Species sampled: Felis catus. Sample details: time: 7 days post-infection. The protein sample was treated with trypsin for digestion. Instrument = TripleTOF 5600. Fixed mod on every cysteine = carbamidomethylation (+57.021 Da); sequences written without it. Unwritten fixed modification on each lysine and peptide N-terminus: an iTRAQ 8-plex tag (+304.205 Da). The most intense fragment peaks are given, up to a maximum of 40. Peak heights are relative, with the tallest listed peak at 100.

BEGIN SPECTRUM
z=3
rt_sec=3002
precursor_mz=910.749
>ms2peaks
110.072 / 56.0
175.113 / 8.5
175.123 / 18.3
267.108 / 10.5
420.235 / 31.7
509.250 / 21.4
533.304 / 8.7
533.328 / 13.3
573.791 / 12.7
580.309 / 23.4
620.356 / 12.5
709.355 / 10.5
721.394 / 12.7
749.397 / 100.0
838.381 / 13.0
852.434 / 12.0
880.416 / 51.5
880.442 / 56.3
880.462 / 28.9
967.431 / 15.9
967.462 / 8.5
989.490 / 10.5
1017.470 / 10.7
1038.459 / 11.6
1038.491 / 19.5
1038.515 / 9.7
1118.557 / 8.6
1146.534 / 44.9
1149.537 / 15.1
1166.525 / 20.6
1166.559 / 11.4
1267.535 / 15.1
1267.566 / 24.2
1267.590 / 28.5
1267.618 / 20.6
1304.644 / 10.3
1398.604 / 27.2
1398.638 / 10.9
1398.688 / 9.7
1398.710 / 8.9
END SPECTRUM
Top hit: DLSEMHEWMTQAEEEYLER, 0.99
Modified residues: only the fixed ones; Molecular formula: C110[13C]7H176N29[15N]O41S2; Monoisotopic mass: 2729.2256 Da; Intensity explained: 60%; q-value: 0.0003; Protein: Dystrophin (DMD, A0ABI7Z5W7); Observed mass: 2729.225 Da; Order taken from the database: Y16-R19
Ions assigned: H immonium (110.072) | int(HE) (267.108) | b1 (420.235) | b6++ (509.250) | b2 (533.328) | y4 (580.309) | b3 (620.356) | y5 (709.355) | b4 (749.397) | y6 (838.381) | a5 (852.434) | b5 (880.442) | y7 (967.431) | y8 (1038.459) | b7 (1146.534) | y9 (1166.525) | y10 (1267.590) | y11 (1398.604)